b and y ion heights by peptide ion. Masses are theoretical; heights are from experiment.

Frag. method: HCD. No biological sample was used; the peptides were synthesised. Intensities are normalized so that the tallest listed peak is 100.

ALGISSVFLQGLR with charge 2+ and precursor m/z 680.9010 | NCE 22
(175.119, 8) "y1"
(185.128, 15) "b2"
(242.150, 26) "b3"
(288.203, 3) "y2"
(345.224, 21) "y3"
(355.234, 32) "b4"
(442.266, 11) "b5"
(473.283, 17) "y4"
(503.788, 3) "y9(2+)"
(529.298, 5) "b6"
(560.330, 5) "y10(2+)"
(586.367, 18) "y5"
(588.840, 14) "y11(2+)"
(628.366, 10) "b7"
(645.382, 5) "y12(2+)"
(733.436, 56) "y6"
(775.435, 5) "b8"
(832.504, 17) "y7"
(888.519, 5) "b9"
(919.536, 29) "y8"
(1006.568, 100) "y9"
(1016.578, 5) "b10"
(1073.599, 1) "b11"
(1119.652, 3) "y10"
(1176.674, 23) "y11"
(1186.683, 2) "b12"

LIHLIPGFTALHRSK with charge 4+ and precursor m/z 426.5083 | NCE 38
(147.113, 19) "y1"
(227.175, 4) "b2"
(234.145, 2) "y2"
(264.156, 6) "y4(2+)"
(320.698, 4) "y5(2+)"
(356.217, 6) "y6(2+)"
(364.234, 100) "b3"
(371.877, 2) "y10(3+)"
(390.246, 10) "y3"
(406.741, 8) "y7(2+)"
(477.318, 22) "b4"
(480.275, 3) "y8(2+)"
(508.785, 8) "y9(2+)"
(527.305, 32) "y4"
(557.312, 5) "y10(2+)"
(590.402, 3) "b5"
(640.389, 21) "y5"
(711.426, 21) "y6"
(812.474, 20) "y7"
(959.542, 4) "y8"
(1016.564, 10) "y9"

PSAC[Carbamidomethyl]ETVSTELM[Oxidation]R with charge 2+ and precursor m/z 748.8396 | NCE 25
(175.119, 8) "y1"
(185.092, 22) "b2"
(256.129, 24) "b3"
(322.154, 7) "y2"
(416.160, 22) "b4"
(435.238, 13) "y3"
(545.202, 33) "b5"
(564.281, 17) "y4"
(621.279, 11) "y10(2+)"
(646.250, 21) "b6"
(656.797, 9) "y11(2+)"
(665.329, 27) "y5"
(700.313, 3) "y12(2+)"
(745.319, 26) "b7"
(752.361, 100) "y6"
(832.351, 10) "b8"
(851.429, 47) "y7"
(933.398, 2) "b9"
(952.477, 65) "y8"
(1062.441, 3) "b10"
(1081.519, 42) "y9"
(1241.550, 48) "y10"
(1312.587, 31) "y11"
(1322.560, 2) "b12"
(1399.619, 24) "y12"

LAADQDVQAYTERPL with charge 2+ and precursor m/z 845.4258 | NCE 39
(185.128, 100) "b2"
(229.155, 47) "y2"
(256.166, 14) "b3"
(371.193, 15) "b4"
(385.256, 41) "y3"
(499.251, 4) "b5"
(514.298, 15) "y4"
(614.278, 5) "b6"
(615.346, 42) "y5"
(713.346, 2) "b7"
(731.352, 2) "b13(2+)"
(778.409, 47) "y6"
(849.446, 67) "y7"
(977.505, 74) "y8"
(1076.573, 50) "y9"
(1191.600, 37) "y10"
(1319.659, 17) "y11"
(1434.686, 16) "y12"
(1461.697, 1) "b13"
(1505.723, 9) "y13"
(1576.760, 3) "y14"

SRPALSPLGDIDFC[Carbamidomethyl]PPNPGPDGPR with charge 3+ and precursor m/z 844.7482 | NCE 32
(165.100, 4) "y3(2+)"
(175.119, 2) "y1"
(244.140, 7) "b2"
(272.172, 2) "y2"
(329.193, 44) "y3"
(348.177, 11) "y7(2+)"
(355.203, 4) "b7(2+)"
(405.199, 2) "y8(2+)"
(411.745, 2) "b8(2+)"
(412.230, 2) "b4"
(440.256, 2) "b9(2+)"
(453.725, 8) "y9(2+)"
(497.769, 6) "b10(2+)"
(502.251, 100) "y10(2+)"
(525.314, 13) "b5"
(541.273, 6) "y5"
(554.311, 3) "b11(2+)"
(582.267, 4) "y11(2+)"
(598.294, 5) "y6"
(611.825, 7) "b12(2+)"
(612.346, 21) "b6"
(685.359, 5) "b13(2+)"
(695.347, 44) "y7"
(765.375, 3) "b14(2+)"
(809.390, 7) "y8"
(822.483, 10) "b8"
(879.505, 4) "b9"
(906.443, 28) "y9"
(919.449, 1) "b17(2+)"
(994.532, 34) "b10"
(1003.496, 100) "y10"
(1107.616, 6) "b11"
(1163.526, 13) "y11"
(1222.643, 32) "b12"
(1310.595, 3) "y12"
(1369.711, 11) "b13"
(1425.622, 4) "y13"
(1529.742, 15) "b14"

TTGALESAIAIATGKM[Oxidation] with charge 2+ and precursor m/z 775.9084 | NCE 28
(166.053, 51) "y1"
(294.148, 16) "y2"
(331.161, 4) "b4"
(351.170, 42) "y3"
(452.217, 57) "y4"
(523.254, 100) "y5"
(636.339, 45) "y6"
(660.320, 15) "b7"
(707.376, 80) "y7"
(731.357, 25) "b8"
(820.460, 53) "y8"
(844.441, 14) "b9"
(891.497, 69) "y9"
(915.478, 22) "b10"
(1028.562, 9) "b11"
(1385.763, 5) "b15"